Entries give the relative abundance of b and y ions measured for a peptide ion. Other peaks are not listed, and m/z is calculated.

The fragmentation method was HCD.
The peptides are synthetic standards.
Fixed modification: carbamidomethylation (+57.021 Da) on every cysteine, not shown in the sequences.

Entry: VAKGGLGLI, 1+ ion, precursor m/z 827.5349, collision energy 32
171.1128 7 b2
245.1860 4 y2
299.2078 9 b3
302.2074 4 y3
356.2292 42 b4
413.2507 38 b5
526.3348 100 b6
529.3344 9 y6
583.3562 25 b7
657.4294 65 y7
696.4403 66 b8
728.4665 16 y8

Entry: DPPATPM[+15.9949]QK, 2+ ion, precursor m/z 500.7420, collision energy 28
147.1128 1 y1
213.0870 32 b2
275.1714 1 y2
310.1397 8 b3
381.1768 5 b4
394.7022 35 y7^2
422.2068 2 y3
443.2286 26 y8^2
482.2245 3 b5
519.2595 21 y4
620.3073 14 y5
691.3444 14 y6
726.3127 1 b7
788.3971 100 y7
854.3713 1 b8

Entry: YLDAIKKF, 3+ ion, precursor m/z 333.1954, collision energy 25
166.0863 11 y1
211.6417 1 y3^2
268.1837 3 y4^2
277.1547 4 b2
294.1812 14 y2
303.7023 23 y5^2
352.7025 6 b6^2
361.2158 47 y6^2
392.1816 5 b3
417.7578 100 y7^2
422.2762 20 y3
463.2187 1 b4
535.3602 12 y4
606.3973 28 y5
704.3978 2 b6
721.4243 32 y6

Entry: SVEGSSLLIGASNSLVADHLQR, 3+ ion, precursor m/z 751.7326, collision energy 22
175.1190 2 y1
187.1077 56 b2
303.1775 1 y2
316.1503 18 b3
370.1959 1 y6^2
373.1718 5 b4
416.2616 1 y3
419.7301 1 y7^2
460.2038 6 b5
519.7881 1 y9^2
547.2358 3 b6
553.3205 3 y4
576.8096 4 y10^2
620.3256 9 y11^2
655.8442 16 y12^2
660.3199 7 b7
668.3475 3 y5
684.3549 100 y13^2
739.3846 5 y6
740.8970 68 y14^2
773.4039 9 b8
797.4390 58 y15^2
838.4530 3 y7
853.9810 20 y16^2
886.4880 7 b9
897.4971 24 y17^2
941.0131 11 y18^2
943.5095 2 b10
951.5370 1 y8
969.5238 40 y19^2
1014.5466 4 b11
1034.0450 69 y20^2
1239.6440 1 y11
1367.7026 2 y13

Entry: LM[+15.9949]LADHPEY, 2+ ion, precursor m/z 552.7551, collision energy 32
182.0812 10 y1
261.1267 40 b2
311.1237 4 y2
349.1705 1 b6^2
374.2108 7 b3
408.1765 58 y3
445.2479 2 b4
462.2182 2 b8^2
496.2131 5 y8^2
545.2354 10 y4
560.2748 3 b5
660.2624 10 y5
697.3338 5 b6
731.2995 30 y6
844.3835 100 y7
923.4291 2 b8
991.4189 15 y8

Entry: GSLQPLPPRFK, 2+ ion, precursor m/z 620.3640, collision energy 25
145.0608 1 b2
147.1128 2 y1
258.1448 11 b3
294.1812 1 y2
322.6976 3 y5^2
379.2396 1 y6^2
386.2034 19 b4
427.7660 9 y7^2
450.2823 1 y3
491.7953 4 y8^2
547.3351 2 y4
548.3373 2 y9^2
591.8533 4 y10^2
596.3402 12 b6
644.3879 39 y5
693.3930 1 b7
757.4719 4 y6
854.5247 100 y7
946.5469 1 b9
982.5833 2 y8
1093.6152 1 b10

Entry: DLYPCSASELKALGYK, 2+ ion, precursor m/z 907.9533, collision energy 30
147.1128 2 y1
229.1183 14 b2
310.1761 2 y2
367.1976 6 y3
392.1816 3 b3
480.2816 3 y4
489.2344 1 b4
551.3188 4 y5
583.8244 1 y11^2
649.2650 1 b5
663.8397 7 y12^2
679.4138 3 y6
712.3661 100 y13^2
736.2971 1 b6
792.4978 3 y7
793.8978 19 y14^2
807.3342 1 b7
850.4398 1 y15^2
921.5404 2 y8
1008.5724 5 y9
1079.6095 4 y10
1136.4928 1 b10
1166.6416 7 y11
1326.6722 3 y12
1335.6249 1 b12
1423.7250 10 y13
1448.7090 1 b13

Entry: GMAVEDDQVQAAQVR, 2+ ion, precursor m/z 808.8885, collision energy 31
175.1190 16 y1
189.0692 39 b2
260.1064 94 b3
274.1874 15 y2
359.1747 19 b4
402.2459 28 y3
473.2831 33 y4
544.3202 52 y5
603.2443 3 b6
629.8047 1 y11^2
672.3787 87 y6
679.3389 3 y12^2
714.8575 1 y13^2
718.2712 3 b7
771.4471 49 y7
846.3298 6 b8
899.5057 32 y8
945.3982 5 b9
1014.5327 35 y9
1073.4568 1 b10
1129.5596 70 y10
1144.4939 1 b11
1258.6022 100 y11
1357.6707 16 y12
1428.7078 8 y13

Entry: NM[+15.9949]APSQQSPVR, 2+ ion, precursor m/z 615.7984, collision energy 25
175.1190 3 y1
262.0856 78 b2
274.1874 1 y2
333.1227 49 b3
357.6983 1 y6^2
371.2401 9 y3
401.2143 1 y7^2
430.1755 1 b4
449.7407 15 y8^2
458.2722 10 y4
485.2592 13 y9^2
517.2075 1 b5
558.7770 5 y10^2
586.3307 7 y5
645.2661 1 b6
714.3893 3 y6
773.3246 2 b7
801.4213 5 y7
860.3567 2 b8
898.4741 100 y8
969.5112 43 y9
1056.4779 1 b10